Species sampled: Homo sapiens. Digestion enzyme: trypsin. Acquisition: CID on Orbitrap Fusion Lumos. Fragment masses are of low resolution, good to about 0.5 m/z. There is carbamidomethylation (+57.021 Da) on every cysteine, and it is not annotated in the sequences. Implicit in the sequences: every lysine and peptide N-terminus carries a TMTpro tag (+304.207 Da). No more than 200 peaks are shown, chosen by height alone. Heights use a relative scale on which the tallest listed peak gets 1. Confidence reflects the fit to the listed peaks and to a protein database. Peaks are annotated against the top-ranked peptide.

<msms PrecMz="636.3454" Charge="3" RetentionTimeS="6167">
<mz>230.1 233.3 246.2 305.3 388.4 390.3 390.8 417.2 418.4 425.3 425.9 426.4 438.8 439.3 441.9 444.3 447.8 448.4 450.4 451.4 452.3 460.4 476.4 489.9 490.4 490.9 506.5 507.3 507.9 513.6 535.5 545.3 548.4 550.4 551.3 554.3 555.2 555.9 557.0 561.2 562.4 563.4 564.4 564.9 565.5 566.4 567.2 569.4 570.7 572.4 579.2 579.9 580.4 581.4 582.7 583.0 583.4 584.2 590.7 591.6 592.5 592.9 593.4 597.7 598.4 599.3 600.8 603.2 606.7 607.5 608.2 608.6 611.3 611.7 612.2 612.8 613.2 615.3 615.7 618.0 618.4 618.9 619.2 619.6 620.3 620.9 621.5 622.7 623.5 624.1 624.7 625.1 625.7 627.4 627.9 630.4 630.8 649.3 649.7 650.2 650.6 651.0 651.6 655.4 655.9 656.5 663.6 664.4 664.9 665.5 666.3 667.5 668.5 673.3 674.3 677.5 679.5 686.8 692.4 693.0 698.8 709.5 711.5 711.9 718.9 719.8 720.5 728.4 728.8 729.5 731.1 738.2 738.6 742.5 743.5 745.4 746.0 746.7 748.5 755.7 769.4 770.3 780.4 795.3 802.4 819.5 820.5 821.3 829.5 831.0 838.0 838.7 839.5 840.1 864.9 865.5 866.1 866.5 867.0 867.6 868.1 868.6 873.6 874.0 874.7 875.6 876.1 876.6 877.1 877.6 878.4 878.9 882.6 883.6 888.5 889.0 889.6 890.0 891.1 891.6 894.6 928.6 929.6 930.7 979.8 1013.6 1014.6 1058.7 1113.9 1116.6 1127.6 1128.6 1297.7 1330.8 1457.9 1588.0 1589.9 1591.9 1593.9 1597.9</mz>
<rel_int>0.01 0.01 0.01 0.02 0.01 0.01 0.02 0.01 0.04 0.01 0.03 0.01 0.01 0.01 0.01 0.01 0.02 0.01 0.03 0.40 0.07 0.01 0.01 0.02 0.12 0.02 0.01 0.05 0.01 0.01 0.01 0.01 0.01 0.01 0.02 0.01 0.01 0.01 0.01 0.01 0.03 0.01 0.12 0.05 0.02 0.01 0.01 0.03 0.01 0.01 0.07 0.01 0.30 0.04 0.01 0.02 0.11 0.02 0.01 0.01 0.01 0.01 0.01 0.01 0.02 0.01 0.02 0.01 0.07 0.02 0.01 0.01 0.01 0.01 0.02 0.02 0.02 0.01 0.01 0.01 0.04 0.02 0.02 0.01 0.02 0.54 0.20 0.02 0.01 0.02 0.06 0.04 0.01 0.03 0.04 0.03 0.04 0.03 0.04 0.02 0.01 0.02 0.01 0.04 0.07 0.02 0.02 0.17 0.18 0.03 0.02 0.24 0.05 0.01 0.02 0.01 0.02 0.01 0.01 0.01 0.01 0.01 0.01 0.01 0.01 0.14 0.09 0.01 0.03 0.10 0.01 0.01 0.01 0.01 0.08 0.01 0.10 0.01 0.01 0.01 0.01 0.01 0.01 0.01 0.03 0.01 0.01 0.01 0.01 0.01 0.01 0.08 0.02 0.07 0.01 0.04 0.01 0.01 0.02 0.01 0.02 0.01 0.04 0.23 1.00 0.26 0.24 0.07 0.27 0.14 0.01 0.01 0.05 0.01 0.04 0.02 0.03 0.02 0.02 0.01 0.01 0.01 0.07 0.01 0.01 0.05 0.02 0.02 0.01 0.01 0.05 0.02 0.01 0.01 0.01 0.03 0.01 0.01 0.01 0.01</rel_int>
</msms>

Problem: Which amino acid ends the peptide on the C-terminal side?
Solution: Residue: lysine (K).

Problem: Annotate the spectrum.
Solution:
b7 2+: 620.9
y1: 451.4
y2: 580.4
y3: 667.5
b8 2+: 664.4
y5-NH3: 877.6
b6 2+: 564.4
y9 2+: 720.5
y1 iso1: 452.3
b5: 1013.6
y3 iso1: 668.5
b5 2+: 507.3
b6: 1127.6
b4: 882.6
b8-H2O 2+: 655.4
y2 iso1: 581.4
y2-H2O: 562.4
y8 2+: 627.4
b6 iso1: 1128.6
b5 iso1: 1014.6
b4 iso1: 883.6
y2-H2O iso1: 563.4

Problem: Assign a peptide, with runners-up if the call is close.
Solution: YWDLMNLSEK (very high)

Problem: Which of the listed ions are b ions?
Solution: b4, b5, b6, b7 and b8.

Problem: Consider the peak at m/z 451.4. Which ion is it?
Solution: m/z 451.4 is y1: the last residue (K), charge 1+.

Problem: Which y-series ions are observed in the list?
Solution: y1, y2, y3, y8 and y9.

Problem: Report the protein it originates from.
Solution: GTP-binding protein 4 (GTPBP4, Q9BZE4), residues 416 to 425.